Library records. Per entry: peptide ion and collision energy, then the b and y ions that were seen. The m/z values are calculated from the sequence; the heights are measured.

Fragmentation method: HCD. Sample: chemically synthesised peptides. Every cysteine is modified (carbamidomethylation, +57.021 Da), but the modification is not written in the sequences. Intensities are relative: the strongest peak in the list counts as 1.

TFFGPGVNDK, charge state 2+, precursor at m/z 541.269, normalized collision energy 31
147.113;0.05 [y1]
249.123;0.53 [b2]
262.140;0.02 [y2]
315.166;0.23 [y6++]
343.677;0.02 [y7++]
376.183;0.22 [y3]
396.192;0.03 [b3]
417.211;0.03 [y8++]
453.213;0.02 [b4]
475.251;0.04 [y4]
532.273;0.09 [y5]
629.325;0.46 [y6]
686.347;0.66 [y7]
833.415;1.00 [y8]
980.484;0.03 [y9]

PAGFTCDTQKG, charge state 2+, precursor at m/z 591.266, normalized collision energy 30
169.097;0.70 [b2]
204.134;0.44 [y2]
226.119;0.49 [b3]
332.193;0.06 [y3]
373.187;0.22 [b4]
433.241;0.21 [y4]
474.235;0.11 [b5]
548.267;0.12 [y5]
634.265;0.08 [b6]
708.298;0.19 [y6]
749.292;0.20 [b7]
809.346;0.47 [y7]
850.340;0.11 [b8]
956.414;0.16 [y8]
978.399;0.18 [b9]
1013.436;1.00 [y9]
1084.473;0.70 [y10]

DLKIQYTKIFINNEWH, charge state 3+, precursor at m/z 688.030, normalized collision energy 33
156.077;1.00 [y1]
229.118;0.08 [b2]
342.156;0.10 [y2]
357.213;0.03 [b3]
470.297;0.06 [b4]
585.242;0.02 [y4]
598.356;0.03 [b5]
600.812;0.02 [y9++]
699.284;0.06 [y5]
796.896;0.02 [y12++]
812.369;0.07 [y6]
853.438;0.03 [y13++]
862.467;0.02 [b7]
917.486;0.02 [y14++]
959.437;0.09 [y7]
1072.521;0.03 [y8]

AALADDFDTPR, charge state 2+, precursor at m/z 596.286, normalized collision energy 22
143.081;0.18 [b2]
175.119;0.01 [y1]
256.166;0.63 [b3]
272.172;0.20 [y2]
327.203;0.31 [b4]
373.219;0.14 [y3]
442.230;0.11 [b5]
468.707;0.04 [y8++]
488.246;0.17 [y4]
525.249;0.98 [y9++]
557.257;0.06 [b6]
560.767;0.11 [y10++]
635.315;0.19 [y5]
750.342;0.27 [y6]
819.352;0.05 [b8]
865.369;0.91 [y7]
920.400;0.06 [b9]
936.406;1.00 [y8]
1049.490;0.20 [y9]

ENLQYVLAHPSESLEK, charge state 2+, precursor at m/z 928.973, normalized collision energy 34
147.113;0.13 [y1]
244.093;0.60 [b2]
276.155;0.09 [y2]
357.177;0.23 [b3]
389.239;0.05 [y3]
463.733;0.02 [y8++]
476.271;0.12 [y4]
485.235;0.12 [b4]
555.793;0.02 [y10++]
605.314;0.08 [y5]
648.299;0.10 [b5]
686.859;0.01 [y12++]
692.346;0.11 [y6]
747.367;0.05 [b6]
750.888;0.02 [y13++]
789.399;1.00 [y7]
807.430;0.03 [y14++]
855.920;0.01 [b15++]
860.451;0.01 [b7]
926.458;0.26 [y8]
931.488;0.02 [b8]
997.495;0.27 [y9]
1068.547;0.03 [b9]
1110.579;0.34 [y10]
1209.647;0.23 [y11]
1372.711;0.21 [y12]
1500.769;0.03 [y13]

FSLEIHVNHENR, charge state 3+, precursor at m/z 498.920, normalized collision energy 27
175.119;0.03 [y1]
235.108;0.18 [b2]
289.162;0.05 [y2]
384.691;0.03 [y6++]
413.727;0.04 [b7++]
418.204;0.03 [y3]
453.220;0.23 [y7++]
477.234;0.02 [b4]
509.762;0.29 [y8++]
555.263;0.04 [y4]
574.284;0.26 [y9++]
630.826;0.83 [y10++]
669.306;0.13 [y5]
674.342;1.00 [y11++]
768.375;0.10 [y6]
905.434;0.07 [y7]
1018.518;0.01 [y8]

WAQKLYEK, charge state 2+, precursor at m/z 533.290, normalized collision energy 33
147.113;0.70 [y1]
258.124;0.25 [b2]
276.155;0.30 [y2]
340.703;0.01 [y5++]
386.182;0.15 [b3]
404.732;0.05 [y6++]
439.219;0.61 [y3]
440.250;0.20 [y7++]
514.277;0.06 [b4]
552.303;0.62 [y4]
627.361;0.15 [b5]
680.398;0.45 [y5]
790.425;0.25 [b6]
808.456;0.56 [y6]
879.493;1.00 [y7]
919.467;0.10 [b7]

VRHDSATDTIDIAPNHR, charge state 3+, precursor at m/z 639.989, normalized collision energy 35
175.119;0.27 [y1]
254.635;0.04 [b4++]
256.177;0.06 [b2]
262.140;0.23 [y4++]
297.659;0.11 [y5++]
298.151;0.15 [b5++]
312.178;0.07 [y2]
333.670;0.11 [b6++]
354.201;0.02 [y6++]
384.193;0.10 [b7++]
393.236;0.05 [b3]
411.714;0.01 [y7++]
426.221;0.08 [y3]
441.707;0.61 [b8++]
492.231;0.33 [b9++]
508.263;0.17 [b4]
523.274;1.00 [y4]
548.773;0.03 [b10++]
576.294;0.02 [y10++]
594.311;0.70 [y5]
606.286;0.36 [b11++]
662.828;0.01 [b12++]
666.332;0.20 [b6]
707.395;0.43 [y6]
767.379;0.09 [b7]
822.422;0.75 [y7]
882.406;0.39 [b8]
935.506;0.11 [y8]
983.454;0.18 [b9]
1036.553;0.04 [y9]
1096.538;0.02 [b10]
1151.580;0.02 [y10]
1211.565;0.24 [b11]
1324.649;0.01 [b12]